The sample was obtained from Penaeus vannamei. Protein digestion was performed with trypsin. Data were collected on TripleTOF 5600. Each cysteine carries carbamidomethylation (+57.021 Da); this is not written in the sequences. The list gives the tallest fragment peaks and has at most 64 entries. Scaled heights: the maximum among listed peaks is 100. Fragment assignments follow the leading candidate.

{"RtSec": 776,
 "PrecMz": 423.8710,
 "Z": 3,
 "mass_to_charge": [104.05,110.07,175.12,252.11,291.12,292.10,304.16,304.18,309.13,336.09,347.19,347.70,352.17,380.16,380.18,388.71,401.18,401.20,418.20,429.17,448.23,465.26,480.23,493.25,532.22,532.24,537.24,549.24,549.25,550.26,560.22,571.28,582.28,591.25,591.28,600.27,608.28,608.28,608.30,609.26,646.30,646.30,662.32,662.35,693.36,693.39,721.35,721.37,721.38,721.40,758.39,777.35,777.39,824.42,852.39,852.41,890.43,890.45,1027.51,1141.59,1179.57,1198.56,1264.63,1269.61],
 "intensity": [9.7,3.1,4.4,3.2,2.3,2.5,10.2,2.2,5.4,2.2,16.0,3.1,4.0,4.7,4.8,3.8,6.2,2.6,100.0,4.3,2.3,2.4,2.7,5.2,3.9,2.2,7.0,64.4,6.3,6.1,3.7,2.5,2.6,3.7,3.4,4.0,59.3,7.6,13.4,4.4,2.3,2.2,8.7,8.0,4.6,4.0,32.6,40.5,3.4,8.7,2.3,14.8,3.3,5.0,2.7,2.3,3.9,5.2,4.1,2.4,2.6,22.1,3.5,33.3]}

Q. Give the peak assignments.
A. 175.12 [y1 +R] | 304.16 [y2 +E] | 418.20 [y3 +N] | 549.24 [y4 +M] | 662.32 [y5 +I] | 777.35 [y6 +D] | 890.45 [y7 +I] | 1027.51 [y8 +H] | 571.28 [y9++ +N] | 1198.56 [y10 +G] | 380.16 [b4] | 493.25 [b5 +I] | 608.28 [b6 +D] | 721.37 [b7 +I] | 852.41 [b8 +M] | 401.18 [y3-NH3] | 532.22 [y4-NH3] | 380.18 [y6-H2O++] | 591.28 [y10-NH3++] | 591.25 [b6-NH3] | 352.17 [b7-H2O++] | 252.11 [int(NH)] | 309.13 [int(GNH)] | 104.05 [immonium M] | 110.07 [immonium H]

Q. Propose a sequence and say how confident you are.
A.
#1 AGNHIDIMNER, confident, 99%

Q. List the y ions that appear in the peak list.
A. y1, y2, y3, y4, y5, y6, y7, y8, y9 and y10.

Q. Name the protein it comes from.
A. Hemocyanin subunit L1 (A0A059TGC6), residues 332 to 342; the same sequence is also encoded elsewhere (other genes: 8).

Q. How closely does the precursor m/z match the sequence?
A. Calculation gives m/z 423.8717, hence an error of -1.6 ppm.